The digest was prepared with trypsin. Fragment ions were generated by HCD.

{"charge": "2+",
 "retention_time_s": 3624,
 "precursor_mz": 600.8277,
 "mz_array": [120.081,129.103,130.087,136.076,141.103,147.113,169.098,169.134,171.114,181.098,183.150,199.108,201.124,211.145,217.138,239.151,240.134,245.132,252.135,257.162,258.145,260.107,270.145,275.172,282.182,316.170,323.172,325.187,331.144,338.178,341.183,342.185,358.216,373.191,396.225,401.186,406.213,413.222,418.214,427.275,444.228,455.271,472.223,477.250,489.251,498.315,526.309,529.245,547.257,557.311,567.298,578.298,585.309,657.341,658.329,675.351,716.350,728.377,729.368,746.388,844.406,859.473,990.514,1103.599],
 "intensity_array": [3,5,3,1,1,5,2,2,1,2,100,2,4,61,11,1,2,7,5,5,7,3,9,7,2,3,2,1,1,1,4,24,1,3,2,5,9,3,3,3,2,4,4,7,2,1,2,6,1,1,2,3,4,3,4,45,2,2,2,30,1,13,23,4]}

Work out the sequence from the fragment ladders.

Neutral mass 1199.641 Da (precursor m/z 600.8277, 2+).

y fragments, read from the C-terminus, starting with one water and one proton (19.018):
y1 147.113: +128.095 = K
y2 275.172: +128.059 = Q
y3 406.213: +131.041 = M
y4 477.250: +71.037 = A
y5 578.298: +101.048 = T
y6 675.351: +97.053 = P
y7 746.388: +71.037 = A
y8 859.473: +113.085 = L/I
y9 990.514: +131.041 = M
y10 1103.599: +113.085 = L/I
Step from the last y ion to MH+: 97.05 = P

Here is the b series, read from the N-terminus and starting from a proton (1.007):
b2 211.145: +210.138 = a gap that may be L/I + P (this step gives no order)
b3 342.185: +131.040 = M
b4 455.271: +113.086 = L/I
b5 526.309: +71.038 = A

The peptide matched here is PIMIAPTAMQK; its mass is calculated as 1199.641 Da. Note that the steps do not separate L from I.

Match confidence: 99%
Interpreted peaks:
y1-H2O	129.103
y1-NH3	130.087
AP-CO internal	141.103
y1	147.113
AP internal	169.098
PT-CO internal	171.114
PT-H2O internal	181.098
a2	183.150
PT internal	199.108
b2	211.145
IM-CO internal	217.138
IM internal	245.132
APT-H2O internal	252.135
y2-H2O	257.162
y2-NH3	258.145
MQ internal	260.107
APT internal	270.145
y2	275.172
IAP internal	282.182
MIA internal	316.170
AMQ internal	331.144
y6++	338.178
APTA internal	341.183
b3	342.185
IMI internal	358.216
PTAM internal	401.186
y3	406.213
MIAP internal	413.222
a4	427.275
b4	455.271
y4	477.250
a5	498.315
b5	526.309
PTAMQ internal	529.245
y5	578.298
y6-H2O	657.341
y6-NH3	658.329
y6	675.351
y7-H2O	728.377
y7-NH3	729.368
y7	746.388
y8	859.473
y9	990.514
y10	1103.599